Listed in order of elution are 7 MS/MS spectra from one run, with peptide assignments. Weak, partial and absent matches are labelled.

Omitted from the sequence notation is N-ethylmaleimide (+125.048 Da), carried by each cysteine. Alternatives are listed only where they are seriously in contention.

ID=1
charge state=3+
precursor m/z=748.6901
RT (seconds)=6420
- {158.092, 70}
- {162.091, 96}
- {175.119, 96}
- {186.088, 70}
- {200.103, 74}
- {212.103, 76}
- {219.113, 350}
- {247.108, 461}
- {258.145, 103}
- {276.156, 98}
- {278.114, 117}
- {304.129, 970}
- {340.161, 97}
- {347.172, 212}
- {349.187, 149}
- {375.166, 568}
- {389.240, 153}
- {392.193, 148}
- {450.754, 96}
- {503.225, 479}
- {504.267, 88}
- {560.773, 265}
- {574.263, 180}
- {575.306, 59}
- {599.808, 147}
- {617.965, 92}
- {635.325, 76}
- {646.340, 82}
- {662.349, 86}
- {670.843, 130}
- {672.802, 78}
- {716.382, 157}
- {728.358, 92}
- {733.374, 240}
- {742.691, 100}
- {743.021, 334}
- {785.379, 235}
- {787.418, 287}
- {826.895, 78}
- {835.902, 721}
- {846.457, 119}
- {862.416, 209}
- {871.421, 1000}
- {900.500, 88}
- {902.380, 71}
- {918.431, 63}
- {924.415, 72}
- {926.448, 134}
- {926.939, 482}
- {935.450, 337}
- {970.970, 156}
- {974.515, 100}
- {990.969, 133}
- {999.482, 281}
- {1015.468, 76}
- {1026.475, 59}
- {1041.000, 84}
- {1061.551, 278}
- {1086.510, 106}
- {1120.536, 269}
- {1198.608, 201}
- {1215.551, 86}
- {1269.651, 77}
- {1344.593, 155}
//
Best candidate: (+26.02)-YGGAQATNDAAHSQISAADLEK [85%]
What each peak is: 162.09 a1; 186.09 internal GGA; 200.10 internal AQ; 219.11 a2; 247.11 b2; 258.15 y2-H2O; 276.16 y2; 304.13 b3; 347.17 a4; 375.17 b4; 389.24 y3; 503.23 b5; 504.27 y4; 574.26 b6; 575.31 y5; 599.81 y11^2; 635.33 y12^2; 646.34 y6; 670.84 y13^2; 728.36 y14^2; 733.37 y7; 742.69 parent-H2O^3; 743.02 parent-NH3^3; 785.38 y15^2; 826.90 y16-H2O^2; 835.90 y16^2; 846.46 y8; 862.42 y17-H2O^2; 871.42 y17^2; 926.45 y18-H2O^2; 926.94 y18-NH3^2; 935.45 y18^2; 970.97 y19^2; 974.52 y9; 990.97 y20-NH3^2; 999.48 y20^2; 1061.55 y10; 1198.61 y11; 1269.65 y12

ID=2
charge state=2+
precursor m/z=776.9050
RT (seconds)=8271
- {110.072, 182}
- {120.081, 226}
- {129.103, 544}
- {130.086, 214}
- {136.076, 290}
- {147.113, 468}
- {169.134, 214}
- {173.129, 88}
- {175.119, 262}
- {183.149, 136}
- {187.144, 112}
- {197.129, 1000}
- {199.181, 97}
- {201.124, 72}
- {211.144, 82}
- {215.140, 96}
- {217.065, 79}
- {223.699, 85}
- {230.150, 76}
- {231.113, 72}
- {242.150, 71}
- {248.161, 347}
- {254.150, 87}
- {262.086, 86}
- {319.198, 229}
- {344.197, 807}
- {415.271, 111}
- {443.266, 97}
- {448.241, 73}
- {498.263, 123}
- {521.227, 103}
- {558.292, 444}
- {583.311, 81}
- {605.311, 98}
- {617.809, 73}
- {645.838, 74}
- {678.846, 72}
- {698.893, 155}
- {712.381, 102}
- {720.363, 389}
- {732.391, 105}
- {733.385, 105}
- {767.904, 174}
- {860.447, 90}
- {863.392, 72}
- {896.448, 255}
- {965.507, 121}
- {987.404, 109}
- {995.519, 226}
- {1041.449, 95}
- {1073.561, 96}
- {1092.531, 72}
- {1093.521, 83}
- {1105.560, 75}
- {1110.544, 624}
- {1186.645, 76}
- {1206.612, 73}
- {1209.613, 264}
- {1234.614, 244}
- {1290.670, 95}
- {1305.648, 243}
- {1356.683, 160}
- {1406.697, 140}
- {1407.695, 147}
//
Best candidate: (+26.02)-IGFVDVYREEATK [60%]
What each peak is: 120.08 imm. F; 129.10 y1-H2O; 130.09 y1-NH3; 136.08 imm. Y; 147.11 y1; 169.13 a2; 197.13 b2; 230.15 y2-H2O; 248.16 y2; 319.20 y3; 344.20 b3; 415.27 a4; 443.27 b4; 448.24 y4; 498.26 y8^2; 558.29 b5; 605.31 y10^2; 617.81 b10^2; 678.85 y11^2; 733.39 y6; 767.90 parent-H2O^2; 896.45 y7; 995.52 y8; 1092.53 y9-H2O; 1093.52 y9-NH3; 1105.56 b9; 1110.54 y9; 1206.61 a10; 1209.61 y10; 1234.61 b10; 1305.65 b11; 1356.68 y11; 1406.70 b12; 1407.70 b12+i

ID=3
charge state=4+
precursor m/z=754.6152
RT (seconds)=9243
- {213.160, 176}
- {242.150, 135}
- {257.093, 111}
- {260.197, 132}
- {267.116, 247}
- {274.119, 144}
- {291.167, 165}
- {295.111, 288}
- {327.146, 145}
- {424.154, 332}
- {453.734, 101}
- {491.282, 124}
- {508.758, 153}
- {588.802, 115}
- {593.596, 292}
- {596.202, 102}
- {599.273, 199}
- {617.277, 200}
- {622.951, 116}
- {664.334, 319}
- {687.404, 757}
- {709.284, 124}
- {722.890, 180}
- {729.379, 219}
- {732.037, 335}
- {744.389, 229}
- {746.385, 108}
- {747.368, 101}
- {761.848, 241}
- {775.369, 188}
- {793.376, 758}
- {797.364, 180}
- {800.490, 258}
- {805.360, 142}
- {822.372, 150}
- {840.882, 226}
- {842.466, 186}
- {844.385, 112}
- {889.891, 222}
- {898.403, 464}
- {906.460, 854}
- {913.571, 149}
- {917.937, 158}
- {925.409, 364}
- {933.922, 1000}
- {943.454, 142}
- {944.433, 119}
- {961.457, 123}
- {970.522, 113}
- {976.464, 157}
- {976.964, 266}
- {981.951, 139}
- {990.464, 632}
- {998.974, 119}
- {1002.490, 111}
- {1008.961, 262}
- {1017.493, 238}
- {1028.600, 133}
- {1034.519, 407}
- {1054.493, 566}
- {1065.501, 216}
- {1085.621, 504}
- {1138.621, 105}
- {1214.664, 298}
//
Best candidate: WSAANSDVERLHEANDALQLEM(+15.99)EQLK isolated at M+2 [90%]
What each peak is: 242.15 internal LQ; 260.20 y2; 274.12 b2; 327.15 b3-H2O; 453.73 y7^2; 508.76 y8-H2O^2; 599.27 b16^3; 622.95 b17^3; 664.33 y5; 729.38 y6-CH4SO; 775.37 y6-H2O; 793.38 y6; 840.88 b15^2; 842.47 y7-CH4SO; 889.89 b16-NH3^2; 898.40 b16^2; 906.46 y7; 925.41 b17-NH3^2; 933.92 b17^2; 970.52 y8-CH4SO; 981.95 b18-NH3^2; 990.46 b18^2; 1017.49 y8-NH3; 1034.52 y8; 1054.49 b19^2

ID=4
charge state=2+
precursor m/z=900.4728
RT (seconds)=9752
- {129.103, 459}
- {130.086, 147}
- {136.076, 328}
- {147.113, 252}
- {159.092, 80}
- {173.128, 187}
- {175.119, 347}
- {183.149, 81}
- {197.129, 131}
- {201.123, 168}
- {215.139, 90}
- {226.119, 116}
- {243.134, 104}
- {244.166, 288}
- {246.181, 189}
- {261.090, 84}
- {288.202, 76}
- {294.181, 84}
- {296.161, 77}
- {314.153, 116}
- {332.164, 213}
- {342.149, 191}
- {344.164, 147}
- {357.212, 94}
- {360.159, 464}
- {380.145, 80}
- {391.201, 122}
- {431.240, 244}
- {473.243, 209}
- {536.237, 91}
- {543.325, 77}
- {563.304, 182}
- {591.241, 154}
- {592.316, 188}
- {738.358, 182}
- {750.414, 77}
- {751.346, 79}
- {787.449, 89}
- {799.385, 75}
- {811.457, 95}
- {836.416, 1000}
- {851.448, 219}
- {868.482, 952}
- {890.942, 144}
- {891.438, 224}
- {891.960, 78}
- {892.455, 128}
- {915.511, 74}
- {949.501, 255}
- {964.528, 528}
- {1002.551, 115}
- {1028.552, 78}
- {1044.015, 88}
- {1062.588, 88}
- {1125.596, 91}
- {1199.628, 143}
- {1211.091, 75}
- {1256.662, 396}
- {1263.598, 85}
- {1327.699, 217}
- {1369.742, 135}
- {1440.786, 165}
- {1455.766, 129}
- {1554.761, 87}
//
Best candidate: (+26.02)-M(+15.99)SVLAGHLIPYSNEVK [85%]
What each peak is: 129.10 y1-H2O; 130.09 y1-NH3; 136.08 imm. Y; 147.11 y1; 246.18 y2; 261.09 b2; 296.16 b3-CH4SO; 332.16 a3; 342.15 b3-H2O; 357.21 y3-H2O; 360.16 b3; 473.24 b4; 591.24 internal PYSNE; 738.36 b7; 787.45 b8-CH4SO; 836.42 y7; 851.45 b8; 891.96 parent-NH3^2; 892.46 parent-NH3^2+i; 949.50 y8; 964.53 b9; 1062.59 y9; 1256.66 y11; 1327.70 y12; 1440.79 y13; 1554.76 b14

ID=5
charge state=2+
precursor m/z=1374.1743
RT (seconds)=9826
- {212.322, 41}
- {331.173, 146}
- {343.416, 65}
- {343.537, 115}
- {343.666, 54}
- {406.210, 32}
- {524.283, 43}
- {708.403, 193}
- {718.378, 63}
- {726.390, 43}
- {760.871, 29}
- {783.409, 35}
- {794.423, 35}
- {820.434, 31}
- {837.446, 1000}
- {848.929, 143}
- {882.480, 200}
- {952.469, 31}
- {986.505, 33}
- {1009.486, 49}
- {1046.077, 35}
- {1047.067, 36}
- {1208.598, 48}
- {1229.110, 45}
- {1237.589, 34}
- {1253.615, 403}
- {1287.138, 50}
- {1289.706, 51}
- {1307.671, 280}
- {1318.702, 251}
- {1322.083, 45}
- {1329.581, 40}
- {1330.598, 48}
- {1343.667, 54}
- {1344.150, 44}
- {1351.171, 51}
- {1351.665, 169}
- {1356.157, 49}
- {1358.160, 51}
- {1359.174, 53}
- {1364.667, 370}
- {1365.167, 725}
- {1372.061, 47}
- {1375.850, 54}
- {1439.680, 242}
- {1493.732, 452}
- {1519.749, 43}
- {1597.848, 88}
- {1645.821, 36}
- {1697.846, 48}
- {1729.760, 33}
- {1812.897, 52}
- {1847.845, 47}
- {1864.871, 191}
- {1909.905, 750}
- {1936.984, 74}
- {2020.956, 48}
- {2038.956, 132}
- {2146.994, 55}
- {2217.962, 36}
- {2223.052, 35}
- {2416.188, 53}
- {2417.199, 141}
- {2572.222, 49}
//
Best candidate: SSRPALNGVPAQEGEPFGDEALTFTR isolated at M+1 [99%]
What each peak is: 331.17 b3; 406.21 y3-NH3; 524.28 y4; 708.40 y6; 726.39 b7; 783.41 b8; 837.45 y7; 882.48 b9; 952.47 y8; 1009.49 y9; 1208.60 y23^2; 1253.62 y11; 1307.67 b13; 1365.17 parent-NH3^2; 1439.68 y13; 1493.73 b15; 1847.85 y17-NH3; 1864.87 y17; 1909.91 b19; 2020.96 y19; 2038.96 b20; 2223.05 b22; 2416.19 y23; 2417.20 y23+i; 2572.22 b25

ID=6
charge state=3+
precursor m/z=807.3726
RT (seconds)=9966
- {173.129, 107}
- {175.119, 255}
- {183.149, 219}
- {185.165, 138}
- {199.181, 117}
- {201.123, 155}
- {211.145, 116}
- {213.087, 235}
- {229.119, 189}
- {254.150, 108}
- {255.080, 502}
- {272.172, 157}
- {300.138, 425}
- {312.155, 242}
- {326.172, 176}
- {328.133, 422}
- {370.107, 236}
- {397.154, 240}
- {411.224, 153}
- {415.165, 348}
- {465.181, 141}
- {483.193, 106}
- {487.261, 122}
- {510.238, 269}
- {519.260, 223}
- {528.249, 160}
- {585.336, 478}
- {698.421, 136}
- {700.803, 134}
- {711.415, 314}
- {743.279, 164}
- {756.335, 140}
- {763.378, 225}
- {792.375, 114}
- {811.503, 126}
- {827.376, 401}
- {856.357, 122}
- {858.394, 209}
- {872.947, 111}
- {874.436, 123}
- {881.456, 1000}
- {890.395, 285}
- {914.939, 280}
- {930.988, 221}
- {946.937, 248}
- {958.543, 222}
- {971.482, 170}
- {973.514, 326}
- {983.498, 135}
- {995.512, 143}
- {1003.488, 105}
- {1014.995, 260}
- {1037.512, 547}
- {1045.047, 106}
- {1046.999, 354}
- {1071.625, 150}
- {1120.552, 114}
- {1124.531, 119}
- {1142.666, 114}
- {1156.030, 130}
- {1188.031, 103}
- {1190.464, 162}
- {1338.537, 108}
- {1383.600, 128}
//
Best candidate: CVSLLDQHSQM(+15.99)PLAMM(+31.99)SSLR [25%]; CVSLLDQHSQM(+15.99)PLAM(+31.99)MSSLR [15%]
Same sequence; the site is what is uncertain.
What each peak is (first sequence): 175.12 y1; 300.14 a2; 328.13 b2; 397.15 b3-H2O; 415.17 b3; 510.24 b4-H2O; 519.26 y9^2; 528.25 b4; 756.34 y6; 827.38 y7; 858.39 y15-CH4SO^2; 890.40 y15^2; 914.94 y16-CH4SO^2; 946.94 y16^2; 971.48 y17-CH4SO^2; 1003.49 y17^2; 1015.00 y18-CH4SO^2; 1037.51 y9; 1047.00 y18^2; 1120.55 y10-CH4SO; 1383.60 b11

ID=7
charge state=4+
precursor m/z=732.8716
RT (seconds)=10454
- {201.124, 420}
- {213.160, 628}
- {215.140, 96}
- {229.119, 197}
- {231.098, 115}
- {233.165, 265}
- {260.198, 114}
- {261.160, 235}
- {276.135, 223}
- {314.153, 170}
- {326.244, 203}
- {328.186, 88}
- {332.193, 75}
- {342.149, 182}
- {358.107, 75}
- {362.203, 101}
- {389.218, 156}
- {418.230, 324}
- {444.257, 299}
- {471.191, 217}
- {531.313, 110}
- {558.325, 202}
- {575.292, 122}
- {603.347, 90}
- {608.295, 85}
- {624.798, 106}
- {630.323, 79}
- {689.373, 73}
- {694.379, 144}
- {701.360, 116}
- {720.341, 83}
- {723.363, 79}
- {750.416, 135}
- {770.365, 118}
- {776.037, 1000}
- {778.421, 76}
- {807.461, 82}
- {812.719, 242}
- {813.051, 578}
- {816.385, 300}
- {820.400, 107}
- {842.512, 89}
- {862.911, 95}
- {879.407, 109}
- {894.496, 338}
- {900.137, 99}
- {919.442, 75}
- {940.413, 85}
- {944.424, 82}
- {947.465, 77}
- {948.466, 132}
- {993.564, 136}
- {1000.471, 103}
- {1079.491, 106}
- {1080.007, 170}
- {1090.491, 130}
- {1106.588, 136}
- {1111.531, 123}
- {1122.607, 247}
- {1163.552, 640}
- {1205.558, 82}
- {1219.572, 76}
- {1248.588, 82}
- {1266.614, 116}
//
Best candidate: LVLFQPAGTLEHADSVHYQMMPVSQK isolated at M+2 [98%]
What each peak is: 213.16 b2; 326.24 b3; 362.20 y3; 389.22 internal LFQ; 558.33 y5; 624.80 y10^2; 776.04 y21^3; 820.40 y7; 879.41 y15^2; 948.47 y8; 1000.47 y17^2; 1111.53 y9; 1163.55 y21^2; 1248.59 y10

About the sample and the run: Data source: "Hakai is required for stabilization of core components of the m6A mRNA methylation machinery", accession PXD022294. The origin of the sample is Drosophila melanogaster. Experimental condition: strain: S2R+; material: cells; genotype: control knockdown (lacZ dsRNA). Cleaved with trypsin. For these measurements the instrument was Q Exactive Plus and fragmentation was done by HCD.